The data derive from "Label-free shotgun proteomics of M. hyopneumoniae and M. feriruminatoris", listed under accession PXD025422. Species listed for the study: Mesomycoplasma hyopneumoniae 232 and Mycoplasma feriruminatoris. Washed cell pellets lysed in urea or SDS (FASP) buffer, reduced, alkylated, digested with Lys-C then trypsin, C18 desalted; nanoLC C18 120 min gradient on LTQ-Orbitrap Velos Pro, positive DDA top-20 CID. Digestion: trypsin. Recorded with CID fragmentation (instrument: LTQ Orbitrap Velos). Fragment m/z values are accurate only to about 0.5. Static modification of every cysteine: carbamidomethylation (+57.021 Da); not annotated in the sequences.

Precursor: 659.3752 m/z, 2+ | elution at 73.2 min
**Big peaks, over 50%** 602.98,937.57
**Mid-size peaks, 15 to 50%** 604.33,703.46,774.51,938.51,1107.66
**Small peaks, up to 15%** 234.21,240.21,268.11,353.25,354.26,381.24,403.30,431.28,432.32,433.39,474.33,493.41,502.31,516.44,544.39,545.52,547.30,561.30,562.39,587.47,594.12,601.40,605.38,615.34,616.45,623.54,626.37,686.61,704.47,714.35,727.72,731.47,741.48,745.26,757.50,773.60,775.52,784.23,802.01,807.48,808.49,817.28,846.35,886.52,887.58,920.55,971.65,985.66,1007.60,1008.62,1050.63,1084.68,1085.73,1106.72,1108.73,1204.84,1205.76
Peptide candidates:
1. IPGIYAVGDVVSK: 99%
Modifications: none
Chemical formula: C61H100N14O18
Calculated mass: 1316.7340 Da
Precursor error: +1.4 ppm
Intensity explained: 77%
Bonds covered: 11 of 12
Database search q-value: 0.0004
Organism: Mesomycoplasma hyopneumoniae
Neutral mass: 1316.736 Da
Stretches of unproven order: S12-K13
Identified fragments: 602.98 [y12++]; 937.57 [y9]; 774.51 [y8]; 604.33 [y6]; 938.51 [y9 isotope]; 703.46 [y7]; 1107.66 [y11]; 268.11 [b3]; 353.25 [a4]; 432.32 [y4]; 775.52 [y8 isotope]; 605.38 [y6 isotope]; 1108.73 [y11 isotope]; 704.47 [y7 isotope]; 381.24 [b4]; 886.52 [b9]; 714.35 [b7]; 544.39 [b5]; 615.34 [b6]; 1204.84 [y12]; 920.55 [y9-NH3]; 234.21 [y2]; 985.66 [b10]; 1050.63 [y10]; 887.58 [b9 isotope]; 1084.68 [b11]; 240.21 [a3]; 516.44 [a5]; 547.30 [y5]; 616.45 [b6 isotope]; 1205.76 [y12 isotope]; 1085.73 [b11 isotope]; 433.39 [y4 isotope]